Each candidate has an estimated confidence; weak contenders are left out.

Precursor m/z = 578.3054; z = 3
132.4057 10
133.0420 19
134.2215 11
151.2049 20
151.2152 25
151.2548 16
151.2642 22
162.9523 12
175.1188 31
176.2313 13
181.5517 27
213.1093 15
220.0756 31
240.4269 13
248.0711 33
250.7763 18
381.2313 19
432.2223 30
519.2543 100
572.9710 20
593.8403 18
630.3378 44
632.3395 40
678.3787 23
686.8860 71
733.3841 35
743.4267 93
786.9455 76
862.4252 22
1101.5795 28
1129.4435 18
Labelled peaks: y1+ 175.12, y4+ 432.22, y5+ 519.25, y6+ 632.34, y7+ 733.38, y8+ 862.43, y12++ 686.89, y14++ 786.95, b2+ 248.07, b5+ 630.34, b6+ 743.43, b9+ 1101.58, y12-NH3++ 678.38, a1+ 133.04, a2+ 220.08
ID: C[Carbamidomethyl]SLLRLQETLSAADR
Confidence in the match: very strong
Modified residues: carbamidomethylation on C1; Calculated monoisotopic mass: 1731.8938 Da; Error: +0.3 ppm; Matched intensity: 71%; Cleavages seen: 11 of 14; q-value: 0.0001; Species: Homo sapiens; Precursor neutral mass: 1731.894 Da

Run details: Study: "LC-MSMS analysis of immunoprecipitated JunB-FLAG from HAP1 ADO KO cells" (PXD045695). The sample comes from Homo sapiens. The study asks whether N-terminal cysteine proteins are acetylated by NatA or oxidised by the oxygen-sensing enzyme ADO. Here, FLAG-tagged JunB was immunoprecipitated from ADO knockout HAP1 cells treated with control siRNA or siRNA against NAA10 or NAA20, with two biological replicates each. The JunB N-terminal acetylation status was then determined by LC-MS/MS. Sample details: strain: HAP1; material: cells; genotype: ADO knockout, transfected with JUNB-FLAG plasmid; health: chronic myelogenous leukemia derived cell line; treatment: non-targeting control siRNA; dose: 25 nM siRNA; medium: IMDM; extract: JUNB-FLAG immunoprecipitation (Flag-Trap), Arg-C digest. Fragment spectra were generated by HCD and measured on Orbitrap Eclipse.